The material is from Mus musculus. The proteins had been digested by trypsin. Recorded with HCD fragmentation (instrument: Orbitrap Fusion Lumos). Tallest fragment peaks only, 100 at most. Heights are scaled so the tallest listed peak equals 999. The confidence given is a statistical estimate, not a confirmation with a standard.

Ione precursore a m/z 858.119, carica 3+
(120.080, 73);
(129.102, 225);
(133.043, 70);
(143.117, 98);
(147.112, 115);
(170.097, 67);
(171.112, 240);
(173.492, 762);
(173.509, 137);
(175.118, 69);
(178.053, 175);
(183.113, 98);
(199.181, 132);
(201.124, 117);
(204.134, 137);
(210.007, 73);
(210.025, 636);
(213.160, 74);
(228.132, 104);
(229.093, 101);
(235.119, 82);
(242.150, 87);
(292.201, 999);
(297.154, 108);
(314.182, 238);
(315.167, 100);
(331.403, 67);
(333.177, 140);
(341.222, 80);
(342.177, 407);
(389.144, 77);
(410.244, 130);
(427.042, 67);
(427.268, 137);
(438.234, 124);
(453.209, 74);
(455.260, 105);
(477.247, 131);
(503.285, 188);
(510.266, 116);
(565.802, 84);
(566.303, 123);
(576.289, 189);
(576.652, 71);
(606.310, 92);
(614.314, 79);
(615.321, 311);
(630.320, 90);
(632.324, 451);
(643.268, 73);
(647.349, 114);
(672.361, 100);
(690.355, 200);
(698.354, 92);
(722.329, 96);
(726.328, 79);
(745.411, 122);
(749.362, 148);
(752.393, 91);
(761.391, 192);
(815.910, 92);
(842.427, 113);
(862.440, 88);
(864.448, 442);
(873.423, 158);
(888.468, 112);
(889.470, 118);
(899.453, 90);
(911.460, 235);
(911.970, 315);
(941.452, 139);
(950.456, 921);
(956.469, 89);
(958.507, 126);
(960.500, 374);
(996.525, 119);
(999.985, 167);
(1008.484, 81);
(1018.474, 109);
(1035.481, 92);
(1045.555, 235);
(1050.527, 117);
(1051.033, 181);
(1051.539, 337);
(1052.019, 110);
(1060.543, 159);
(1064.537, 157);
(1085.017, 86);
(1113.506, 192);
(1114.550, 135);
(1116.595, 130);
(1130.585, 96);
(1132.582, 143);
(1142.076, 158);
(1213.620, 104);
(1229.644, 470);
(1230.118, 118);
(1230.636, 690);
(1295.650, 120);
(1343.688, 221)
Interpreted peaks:
147.11 → y1
204.13 → y2
333.18 → y3
503.29 → y5
632.32 → y6
745.41 → y7
958.51 → y9
1045.56 → y10
1132.58 → y11
615.32 → y12^2
911.46 → y17^2
1230.12 → y24^2
171.11 → b2
228.13 → b3
342.18 → b4
455.26 → b5
888.47 → b9
1130.59 → b11
565.80 → b11^2
1229.64 → b12
1343.69 → b13
672.36 → b13^2
1213.62 → b24^2
129.10 → y1-H2O
315.17 → y3-H2O
614.31 → y6-H2O
842.43 → y8-NH3
606.31 → y12-H2O^2
1050.53 → y20-H2O^2
1051.03 → y20-NH3^2
438.23 → b5-NH3
566.30 → b6-NH3
143.12 → a2
314.18 → a4
427.27 → a5
229.09 → int. GGN
297.15 → int. QAP
477.25 → int. PHLE
690.36 → int. PHLEVN
889.47 → b9 iso1
1051.54 → y20-NH3^2 iso1
Interpretation: IGGNIQAPHLEVNPSSVNIEGLEGK (confident)
Monoisotopic mass: 2571.3293 Da
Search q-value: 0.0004
Protein match: AHNAK nucleoprotein (Ahnak, E9Q616)
Protein positions: 351-375
Species: Mus musculus
Neutral mass: 2571.335 Da
Specificity: one end was not made by the enzyme
Order not fixed by the main ion series: Q6-P8, L10-E11, V17-N18, G21-L22